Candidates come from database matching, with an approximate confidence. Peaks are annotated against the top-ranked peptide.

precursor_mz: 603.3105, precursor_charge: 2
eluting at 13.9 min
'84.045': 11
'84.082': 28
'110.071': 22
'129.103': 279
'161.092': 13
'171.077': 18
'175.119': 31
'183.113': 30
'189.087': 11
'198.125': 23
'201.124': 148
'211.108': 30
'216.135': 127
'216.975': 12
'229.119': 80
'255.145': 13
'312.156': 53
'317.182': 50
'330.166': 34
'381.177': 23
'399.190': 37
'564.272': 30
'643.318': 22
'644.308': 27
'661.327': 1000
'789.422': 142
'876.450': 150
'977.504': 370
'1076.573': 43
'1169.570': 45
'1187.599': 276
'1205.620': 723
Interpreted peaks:
175.119  y1
564.272  y5
661.327  y6
789.422  y7
876.450  y8
977.504  y9
1076.573  y10
229.119  b2
330.166  b3
643.318  y6-18
211.108  b2-18
312.156  b3-18
399.190  b4-18
201.124  a2
1205.620  prec
161.092  internal TS-28
171.077  internal TS-18
189.087  internal TS
198.125  internal SK-18
216.135  internal SK
317.182  internal TSK
84.045  imm. E-18
84.082  imm. K-17
Proposed peptide: EVTSKPSSSQR 99%
PTMs: none
Formula: C48H84N16O20
Calculated monoisotopic mass: 1204.6048 Da
Error: +1.4 ppm
Intensity explained: 81%
Bond coverage: 7 of 10
From protein: Zinc finger protein 197 (ZNF197, O14709)

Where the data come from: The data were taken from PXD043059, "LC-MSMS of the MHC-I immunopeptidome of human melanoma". Organism(s): Homo sapiens. Sample conditions: extract: MHC class I immunoprecipitated peptides. Prep note: protease digestion skipped. Note that the instrument was orbitrap.